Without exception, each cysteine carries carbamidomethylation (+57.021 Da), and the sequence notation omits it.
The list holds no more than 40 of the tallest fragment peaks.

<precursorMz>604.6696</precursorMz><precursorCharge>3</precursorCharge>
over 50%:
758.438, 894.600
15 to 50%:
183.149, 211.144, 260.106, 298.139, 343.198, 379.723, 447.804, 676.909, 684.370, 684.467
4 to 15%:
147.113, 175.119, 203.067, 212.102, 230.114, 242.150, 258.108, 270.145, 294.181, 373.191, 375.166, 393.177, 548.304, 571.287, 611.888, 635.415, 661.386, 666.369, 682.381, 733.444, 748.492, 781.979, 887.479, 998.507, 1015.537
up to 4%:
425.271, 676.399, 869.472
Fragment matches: {"147.113": "y1 +K", "548.304": "y5", "661.386": "y6 +L", "758.438": "y7 +P", "379.723": "y7++", "887.479": "y8 +E", "1015.537": "y9 +Q", "260.106": "b2 +MQ", "373.191": "b3 +I", "571.287": "b5 +PT", "684.370": "b6 +L", "869.472": "y8-H2O", "998.507": "y9-NH3", "666.369": "b6-H2O"}
Call: MQIPTLLQEPLSNSLK
Conf.: very high
Next best: none in contention
Modified residues: none | Chemical formula: C80H138N20O25S | Intensity explained: 34% | Cleavages seen: 10 of 15 | Protein match: Transcriptional regulator Kaiso (ZBTB33, Q86T24) | Taxon: Homo sapiens | Stretches of unproven order: M1-Q2, P4-T5, S12-L15

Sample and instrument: organism=Homo sapiens. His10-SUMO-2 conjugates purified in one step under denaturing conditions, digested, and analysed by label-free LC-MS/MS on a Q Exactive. Conditions of this sample: strain: U2OS; treatment: hydroxyurea; time: 24 h; extract: His10-SUMO-2 conjugate purification (denaturing). The digestion used trypsin. Fragmentation mode: HCD.